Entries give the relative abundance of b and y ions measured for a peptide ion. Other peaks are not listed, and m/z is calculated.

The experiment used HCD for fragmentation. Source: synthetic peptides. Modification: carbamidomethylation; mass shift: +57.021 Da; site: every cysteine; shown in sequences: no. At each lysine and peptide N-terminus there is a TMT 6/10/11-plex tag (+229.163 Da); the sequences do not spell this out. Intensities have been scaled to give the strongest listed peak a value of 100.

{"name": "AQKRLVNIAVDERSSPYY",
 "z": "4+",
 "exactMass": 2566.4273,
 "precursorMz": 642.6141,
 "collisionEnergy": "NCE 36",
 "ms2": [[182.081, 61, "y1"], [301.207, 5, "b1"], [314.880, 13, "b4(3+)"], [345.145, 9, "y2"], [352.574, 4, "b5(3+)"], [385.597, 4, "b6(3+)"], [393.766, 3, "b3(2+)"], [423.612, 30, "b7(3+)"], [442.197, 16, "y3"], [461.306, 19, "b8(3+)"], [484.985, 43, "b9(3+)"], [518.008, 14, "b10(3+)"], [556.350, 100, "b11(3+)"], [599.365, 17, "b12(3+)"], [634.914, 28, "b7(2+)"], [651.398, 13, "b13(3+)"], [680.409, 9, "b14(3+)"], [691.456, 18, "b8(2+)"], [709.420, 67, "b15(3+)"], [726.974, 24, "b9(2+)"], [741.771, 7, "b16(3+)"], [776.509, 7, "b10(2+)"], [796.125, 24, "b17(3+)"], [834.022, 41, "b11(2+)"], [898.543, 5, "b12(2+)"], [901.405, 31, "y7"], [1016.432, 11, "y8"], [1115.500, 5, "y9"], [1186.537, 4, "y10"]]}

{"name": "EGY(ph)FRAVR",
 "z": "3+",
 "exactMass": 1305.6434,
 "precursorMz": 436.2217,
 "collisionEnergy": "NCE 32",
 "ms2": [[175.119, 100, "y1"], [274.187, 24, "y2"], [324.701, 8, "y5(2+)"], [345.224, 69, "y3"], [359.213, 19, "b1"], [416.234, 57, "b2"], [474.726, 56, "y7(2+)"], [481.720, 40, "b5(2+)"], [517.239, 29, "b6(2+)"], [566.773, 48, "b7(2+)"], [659.264, 55, "b3"], [806.332, 19, "b4"], [948.445, 15, "y7"]]}

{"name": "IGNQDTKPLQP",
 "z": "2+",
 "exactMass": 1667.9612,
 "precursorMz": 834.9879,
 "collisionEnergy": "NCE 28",
 "ms2": [[343.254, 5, "b1"], [400.276, 2, "b2"], [454.266, 5, "y4"], [514.319, 1, "b3"], [608.359, 14, "b7(2+)"], [642.377, 1, "b4"], [656.885, 2, "b8(2+)"], [713.427, 16, "b9(2+)"], [757.404, 11, "b5"], [777.456, 100, "b10(2+)"], [811.524, 1, "y5"], [858.452, 1, "b6"], [912.572, 7, "y6"], [1027.599, 1, "y7"], [1215.710, 6, "b7"], [1326.721, 3, "y10"]]}

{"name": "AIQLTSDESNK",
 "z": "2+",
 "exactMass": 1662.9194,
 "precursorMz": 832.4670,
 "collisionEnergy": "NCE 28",
 "ms2": [[301.207, 100, "b1"], [376.276, 33, "y1"], [414.291, 98, "b2"], [490.319, 18, "y2"], [542.350, 89, "b3"], [577.351, 42, "y3"], [655.434, 54, "b4"], [706.393, 66, "y4"], [756.482, 29, "b5"], [821.420, 20, "y5"], [843.514, 12, "b6"], [908.452, 34, "y6"], [958.541, 42, "b7"], [1009.500, 46, "y7"], [1087.583, 14, "b8"], [1122.584, 24, "y8"], [1174.615, 4, "b9"], [1250.643, 21, "y9"], [1288.658, 3, "b10"], [1363.727, 15, "y10"]]}

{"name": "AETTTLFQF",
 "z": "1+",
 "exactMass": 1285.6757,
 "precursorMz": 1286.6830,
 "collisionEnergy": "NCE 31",
 "ms2": [[294.145, 2, "y2"], [301.207, 14, "b1"], [430.250, 29, "b2"], [531.298, 27, "b3"], [632.345, 40, "b4"], [733.393, 100, "b5"], [846.477, 90, "b6"], [993.545, 72, "b7"], [1121.604, 38, "b8"]]}

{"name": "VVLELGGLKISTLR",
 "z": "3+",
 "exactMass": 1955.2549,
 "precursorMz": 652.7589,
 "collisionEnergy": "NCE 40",
 "ms2": [[175.119, 91, "y1"], [288.203, 9, "y2"], [329.239, 95, "b1"], [389.251, 7, "y3"], [428.307, 68, "b2"], [473.816, 6, "y6(2+)"], [476.283, 17, "y4"], [530.358, 5, "y7(2+)"], [541.391, 49, "b3"], [558.869, 10, "y8(2+)"], [587.379, 21, "y9(2+)"], [589.367, 17, "y5"], [643.922, 48, "y10(2+)"], [670.434, 100, "b4"], [684.455, 47, "b9(2+)"], [708.443, 23, "y11(2+)"], [740.997, 16, "b10(2+)"], [764.985, 43, "y12(2+)"], [783.518, 22, "b5"], [784.513, 23, "b11(2+)"], [814.519, 66, "y13(2+)"], [835.037, 11, "b12(2+)"], [840.539, 13, "b6"], [891.579, 18, "b13(2+)"], [897.561, 21, "b7"], [946.625, 9, "y6"], [1010.645, 10, "b8"], [1059.709, 3, "y7"], [1116.730, 9, "y8"], [1173.752, 36, "y9"], [1286.836, 20, "y10"], [1415.878, 17, "y11"], [1528.962, 11, "y12"], [1628.031, 6, "y13"]]}